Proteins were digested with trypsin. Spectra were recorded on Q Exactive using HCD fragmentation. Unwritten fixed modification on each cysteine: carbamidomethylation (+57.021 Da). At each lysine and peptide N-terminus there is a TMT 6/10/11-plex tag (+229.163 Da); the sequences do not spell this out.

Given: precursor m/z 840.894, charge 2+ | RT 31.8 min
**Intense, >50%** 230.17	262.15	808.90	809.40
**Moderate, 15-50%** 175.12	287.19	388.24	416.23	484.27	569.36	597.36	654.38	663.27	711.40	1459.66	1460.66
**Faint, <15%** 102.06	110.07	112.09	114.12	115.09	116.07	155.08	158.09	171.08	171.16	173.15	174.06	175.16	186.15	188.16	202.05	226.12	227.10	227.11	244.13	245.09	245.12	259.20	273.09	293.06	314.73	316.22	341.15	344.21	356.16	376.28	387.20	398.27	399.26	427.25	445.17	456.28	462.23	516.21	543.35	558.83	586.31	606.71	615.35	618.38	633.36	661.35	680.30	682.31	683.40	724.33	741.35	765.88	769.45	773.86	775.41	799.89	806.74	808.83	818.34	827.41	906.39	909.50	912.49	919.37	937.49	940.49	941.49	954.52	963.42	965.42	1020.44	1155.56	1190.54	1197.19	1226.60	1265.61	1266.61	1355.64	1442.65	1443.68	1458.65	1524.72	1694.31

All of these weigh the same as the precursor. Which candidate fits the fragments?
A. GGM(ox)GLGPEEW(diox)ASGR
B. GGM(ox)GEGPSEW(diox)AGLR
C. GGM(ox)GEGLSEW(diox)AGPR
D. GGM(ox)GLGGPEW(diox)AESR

Candidate D. How many b and y ions does each candidate match? 7 for A, 4 for B, 4 for C and 11 for D.

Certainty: 0.90
Identified fragments: immonium E (102.06), immonium R-NH3 (112.09), y(1)-NH3 (158.09), y(1) (175.12), whole tag (230.17), y(2)-NH3 (245.12), a(1) (259.20), y(2) (262.15), b(1) (287.19), a(2) (316.22), int(GGPE) (341.15), b(2) (344.21), b(3)-CH4SO (427.25), int(PEW(diox)) (445.17), y(4) (462.23), b(4)-CH4SO (484.27), int(PEW(diox)A) (516.21), b(5)-CH4SO (597.36), a(5) (633.36), b(6)-CH4SO (654.38), b(5) (661.35), y(5)-NH3 (663.27), y(5) (680.30), b(7)-CH4SO (711.40), precursor-CH4SO²⁺ (808.90), precursor-CH4SO²⁺+i (809.40), y(7) (906.39), b(9)-CH4SO (937.49), y(8) (963.42), y(9) (1020.44), b(10)-CH4SO (1155.56), y(11) (1190.54), b(11)-CH4SO (1226.60), b(12)-CH4SO (1355.64)